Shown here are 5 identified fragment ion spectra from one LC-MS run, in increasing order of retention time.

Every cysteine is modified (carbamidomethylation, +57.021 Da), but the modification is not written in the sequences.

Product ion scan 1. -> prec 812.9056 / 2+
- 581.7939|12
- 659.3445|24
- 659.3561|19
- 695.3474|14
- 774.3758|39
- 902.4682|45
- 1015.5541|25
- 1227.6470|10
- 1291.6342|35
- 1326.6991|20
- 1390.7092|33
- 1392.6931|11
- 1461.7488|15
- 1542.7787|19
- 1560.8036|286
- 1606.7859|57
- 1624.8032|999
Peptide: YAVEM(ox)LKDQEQVR [0.90]
Annotation:
- 581.7939|12 "y9++"
- 659.3445|24 "y5"
- 659.3561|19 "?"
- 695.3474|14 "?"
- 774.3758|39 "y6"
- 902.4682|45 "y7"
- 1015.5541|25 "y8"
- 1227.6470|10 "?"
- 1291.6342|35 "y10"
- 1326.6991|20 "y11-CH4SO"
- 1390.7092|33 "y11"
- 1392.6931|11 "?"
- 1461.7488|15 "y12"
- 1542.7787|19 "?"
- 1560.8036|286 "?"
- 1606.7859|57 "?"
- 1624.8032|999 "prec"

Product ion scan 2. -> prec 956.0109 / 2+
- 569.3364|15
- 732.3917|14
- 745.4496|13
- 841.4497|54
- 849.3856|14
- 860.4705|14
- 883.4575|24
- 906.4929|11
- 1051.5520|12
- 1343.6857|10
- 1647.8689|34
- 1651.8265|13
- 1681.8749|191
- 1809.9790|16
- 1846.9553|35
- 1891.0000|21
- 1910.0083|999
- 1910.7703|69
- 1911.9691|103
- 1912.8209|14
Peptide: TKPLEYGYVDEKDILK [0.90]
Annotation:
- 569.3364|15 "b5"
- 732.3917|14 "b6"
- 745.4496|13 "y6"
- 841.4497|54 "y14++"
- 849.3856|14 "?"
- 860.4705|14 "y7"
- 883.4575|24 "?"
- 906.4929|11 "?"
- 1051.5520|12 "b9"
- 1343.6857|10 "?"
- 1647.8689|34 "?"
- 1651.8265|13 "b14"
- 1681.8749|191 "y14"
- 1809.9790|16 "y15"
- 1846.9553|35 "?"
- 1891.0000|21 "?"
- 1910.0083|999 "?"
- 1910.7703|69 "?"
- 1911.9691|103 "?"
- 1912.8209|14 "?"

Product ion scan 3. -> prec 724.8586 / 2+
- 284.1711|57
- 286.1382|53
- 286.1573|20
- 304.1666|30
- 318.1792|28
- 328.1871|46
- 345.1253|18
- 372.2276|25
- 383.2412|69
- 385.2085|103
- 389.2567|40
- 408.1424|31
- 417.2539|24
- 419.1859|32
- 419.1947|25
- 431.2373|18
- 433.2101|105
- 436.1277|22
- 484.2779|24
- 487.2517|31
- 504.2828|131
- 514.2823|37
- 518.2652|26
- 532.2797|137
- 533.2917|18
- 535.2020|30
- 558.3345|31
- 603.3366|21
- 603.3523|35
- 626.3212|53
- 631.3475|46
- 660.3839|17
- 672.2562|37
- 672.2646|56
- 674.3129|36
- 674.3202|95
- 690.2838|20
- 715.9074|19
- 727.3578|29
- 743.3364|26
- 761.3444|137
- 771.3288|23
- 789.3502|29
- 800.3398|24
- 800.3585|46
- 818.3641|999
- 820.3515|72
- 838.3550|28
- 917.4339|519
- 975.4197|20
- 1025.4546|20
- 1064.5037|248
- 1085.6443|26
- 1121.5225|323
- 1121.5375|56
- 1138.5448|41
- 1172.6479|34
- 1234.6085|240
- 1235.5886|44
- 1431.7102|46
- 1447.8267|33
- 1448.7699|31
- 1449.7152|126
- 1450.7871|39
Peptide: VDLGFVGSCMVHK [0.99]
Annotation:
- 284.1711|57 "y2"
- 286.1382|53 "internal-DLG"
- 286.1573|20 "?"
- 304.1666|30 "internal-GFV"
- 318.1792|28 "internal-LGF"
- 328.1871|46 "b3"
- 345.1253|18 "?"
- 372.2276|25 "?"
- 383.2412|69 "y3"
- 385.2085|103 "b4"
- 389.2567|40 "?"
- 408.1424|31 "?"
- 417.2539|24 "?"
- 419.1859|32 "?"
- 419.1947|25 "?"
- 431.2373|18 "?"
- 433.2101|105 "internal-DLGF"
- 436.1277|22 "?"
- 484.2779|24 "?"
- 487.2517|31 "?"
- 504.2828|131 "a5"
- 514.2823|37 "y4"
- 518.2652|26 "?"
- 532.2797|137 "b5"
- 533.2917|18 "?"
- 535.2020|30 "?"
- 558.3345|31 "?"
- 603.3366|21 "?"
- 603.3523|35 "a6"
- 626.3212|53 "?"
- 631.3475|46 "b6"
- 660.3839|17 "?"
- 672.2562|37 "?"
- 672.2646|56 "?"
- 674.3129|36 "y5"
- 674.3202|95 "?"
- 690.2838|20 "?"
- 715.9074|19 "?"
- 727.3578|29 "?"
- 743.3364|26 "y6-H2O"
- 761.3444|137 "y6"
- 771.3288|23 "?"
- 789.3502|29 "?"
- 800.3398|24 "?"
- 800.3585|46 "y7-H2O"
- 818.3641|999 "y7"
- 820.3515|72 "?"
- 838.3550|28 "?"
- 917.4339|519 "y8"
- 975.4197|20 "?"
- 1025.4546|20 "?"
- 1064.5037|248 "y9"
- 1085.6443|26 "?"
- 1121.5225|323 "y10"
- 1121.5375|56 "?"
- 1138.5448|41 "?"
- 1172.6479|34 "?"
- 1234.6085|240 "y11"
- 1235.5886|44 "?"
- 1431.7102|46 "?"
- 1447.8267|33 "?"
- 1448.7699|31 "?"
- 1449.7152|126 "?"
- 1450.7871|39 "?"

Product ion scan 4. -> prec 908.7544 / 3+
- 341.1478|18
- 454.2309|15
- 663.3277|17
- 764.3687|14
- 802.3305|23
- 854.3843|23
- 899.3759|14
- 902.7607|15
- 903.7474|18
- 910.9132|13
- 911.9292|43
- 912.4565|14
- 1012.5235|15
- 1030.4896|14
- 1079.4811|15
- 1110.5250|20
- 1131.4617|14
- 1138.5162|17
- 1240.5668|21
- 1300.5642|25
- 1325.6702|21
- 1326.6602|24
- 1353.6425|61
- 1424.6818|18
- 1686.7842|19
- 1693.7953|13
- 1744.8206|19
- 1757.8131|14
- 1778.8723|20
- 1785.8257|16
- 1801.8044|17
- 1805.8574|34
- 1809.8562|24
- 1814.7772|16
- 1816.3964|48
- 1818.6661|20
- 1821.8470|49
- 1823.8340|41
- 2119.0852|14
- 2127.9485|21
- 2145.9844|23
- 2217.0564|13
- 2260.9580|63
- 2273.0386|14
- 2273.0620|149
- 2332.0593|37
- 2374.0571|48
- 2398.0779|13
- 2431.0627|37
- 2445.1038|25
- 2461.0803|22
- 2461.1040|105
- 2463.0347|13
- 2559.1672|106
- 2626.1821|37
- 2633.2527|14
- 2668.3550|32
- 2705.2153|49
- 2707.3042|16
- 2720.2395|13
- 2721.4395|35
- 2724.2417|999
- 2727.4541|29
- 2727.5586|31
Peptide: VYEDASHVHFDYSFYREDIGKF [0.90]
Annotation:
- 341.1478|18 "?"
- 454.2309|15 "?"
- 663.3277|17 "?"
- 764.3687|14 "?"
- 802.3305|23 "b7"
- 854.3843|23 "?"
- 899.3759|14 "?"
- 902.7607|15 "prec-H2O+++"
- 903.7474|18 "?"
- 910.9132|13 "?"
- 911.9292|43 "?"
- 912.4565|14 "?"
- 1012.5235|15 "?"
- 1030.4896|14 "y16++"
- 1079.4811|15 "?"
- 1110.5250|20 "?"
- 1131.4617|14 "?"
- 1138.5162|17 "?"
- 1240.5668|21 "?"
- 1300.5642|25 "b11"
- 1325.6702|21 "?"
- 1326.6602|24 "?"
- 1353.6425|61 "?"
- 1424.6818|18 "y11"
- 1686.7842|19 "y13"
- 1693.7953|13 "?"
- 1744.8206|19 "?"
- 1757.8131|14 "?"
- 1778.8723|20 "?"
- 1785.8257|16 "?"
- 1801.8044|17 "?"
- 1805.8574|34 "?"
- 1809.8562|24 "?"
- 1814.7772|16 "?"
- 1816.3964|48 "?"
- 1818.6661|20 "?"
- 1821.8470|49 "?"
- 1823.8340|41 "y14"
- 2119.0852|14 "?"
- 2127.9485|21 "b17-H2O"
- 2145.9844|23 "?"
- 2217.0564|13 "?"
- 2260.9580|63 "b18"
- 2273.0386|14 "?"
- 2273.0620|149 "?"
- 2332.0593|37 "?"
- 2374.0571|48 "b19"
- 2398.0779|13 "?"
- 2431.0627|37 "b20"
- 2445.1038|25 "y20-NH3"
- 2461.0803|22 "?"
- 2461.1040|105 "?"
- 2463.0347|13 "?"
- 2559.1672|106 "b21"
- 2626.1821|37 "?"
- 2633.2527|14 "?"
- 2668.3550|32 "?"
- 2705.2153|49 "?"
- 2707.3042|16 "?"
- 2720.2395|13 "?"
- 2721.4395|35 "?"
- 2724.2417|999 "prec"
- 2727.4541|29 "?"
- 2727.5586|31 "?"

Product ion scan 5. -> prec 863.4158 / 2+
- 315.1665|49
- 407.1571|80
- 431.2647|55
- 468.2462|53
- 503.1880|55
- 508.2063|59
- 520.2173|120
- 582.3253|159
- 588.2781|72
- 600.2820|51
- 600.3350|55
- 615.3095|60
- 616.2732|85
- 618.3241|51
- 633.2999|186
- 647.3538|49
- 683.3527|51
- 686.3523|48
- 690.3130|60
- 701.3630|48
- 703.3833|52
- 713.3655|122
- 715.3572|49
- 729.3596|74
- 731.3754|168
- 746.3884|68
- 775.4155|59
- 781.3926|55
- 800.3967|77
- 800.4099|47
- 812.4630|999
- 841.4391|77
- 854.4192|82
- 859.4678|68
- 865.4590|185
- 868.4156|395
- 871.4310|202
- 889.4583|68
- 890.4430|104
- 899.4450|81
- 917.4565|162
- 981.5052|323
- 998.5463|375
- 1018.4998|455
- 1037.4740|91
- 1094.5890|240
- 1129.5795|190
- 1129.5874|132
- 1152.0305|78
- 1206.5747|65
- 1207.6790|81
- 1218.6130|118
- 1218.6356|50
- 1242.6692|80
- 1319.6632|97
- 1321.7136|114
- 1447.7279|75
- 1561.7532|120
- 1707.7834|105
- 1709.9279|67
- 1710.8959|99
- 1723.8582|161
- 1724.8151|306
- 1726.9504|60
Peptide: YDQTSIFANAFASYK [0.99]
Annotation:
- 315.1665|49 "?"
- 407.1571|80 "b3"
- 431.2647|55 "?"
- 468.2462|53 "y4"
- 503.1880|55 "?"
- 508.2063|59 "b4"
- 520.2173|120 "?"
- 582.3253|159 "?"
- 588.2781|72 "?"
- 600.2820|51 "?"
- 600.3350|55 "?"
- 615.3095|60 "y5"
- 616.2732|85 "?"
- 618.3241|51 "?"
- 633.2999|186 "?"
- 647.3538|49 "?"
- 683.3527|51 "?"
- 686.3523|48 "y6"
- 690.3130|60 "b6-H2O"
- 701.3630|48 "?"
- 703.3833|52 "?"
- 713.3655|122 "?"
- 715.3572|49 "y13-H2O++"
- 729.3596|74 "?"
- 731.3754|168 "?"
- 746.3884|68 "?"
- 775.4155|59 "?"
- 781.3926|55 "?"
- 800.3967|77 "y7"
- 800.4099|47 "?"
- 812.4630|999 "?"
- 841.4391|77 "?"
- 854.4192|82 "?"
- 859.4678|68 "?"
- 865.4590|185 "?"
- 868.4156|395 "?"
- 871.4310|202 "y8"
- 889.4583|68 "?"
- 890.4430|104 "?"
- 899.4450|81 "?"
- 917.4565|162 "?"
- 981.5052|323 "?"
- 998.5463|375 "?"
- 1018.4998|455 "y9"
- 1037.4740|91 "?"
- 1094.5890|240 "?"
- 1129.5795|190 "?"
- 1129.5874|132 "?"
- 1152.0305|78 "?"
- 1206.5747|65 "?"
- 1207.6790|81 "?"
- 1218.6130|118 "y11"
- 1218.6356|50 "?"
- 1242.6692|80 "?"
- 1319.6632|97 "y12"
- 1321.7136|114 "?"
- 1447.7279|75 "y13"
- 1561.7532|120 "?"
- 1707.7834|105 "?"
- 1709.9279|67 "?"
- 1710.8959|99 "?"
- 1723.8582|161 "?"
- 1724.8151|306 "?"
- 1726.9504|60 "?"
Likely co-fragmented peptide: NQYNILLSYTNDIR, charge 2, m/z 863.95; its peaks: 520.2173 = b4 | 618.3241 = y5 | 633.2999 = b5 | 746.3884 = b6 | 859.4678 = b7 | 868.4156 = y7 | 981.5052 = y8 | 1094.5890 = y9 | 1321.7136 = y11

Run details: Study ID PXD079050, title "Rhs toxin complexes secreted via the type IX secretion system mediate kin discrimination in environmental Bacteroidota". The analysed material came from Chryseobacterium nematophagum. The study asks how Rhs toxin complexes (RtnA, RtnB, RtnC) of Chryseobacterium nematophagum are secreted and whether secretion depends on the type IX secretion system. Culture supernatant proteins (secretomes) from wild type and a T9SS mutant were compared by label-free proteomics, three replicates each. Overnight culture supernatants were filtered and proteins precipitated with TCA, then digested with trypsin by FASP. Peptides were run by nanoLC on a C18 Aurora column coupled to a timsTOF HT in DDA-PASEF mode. The sample was digested using trypsin. These spectra were measured on timsTOF HT.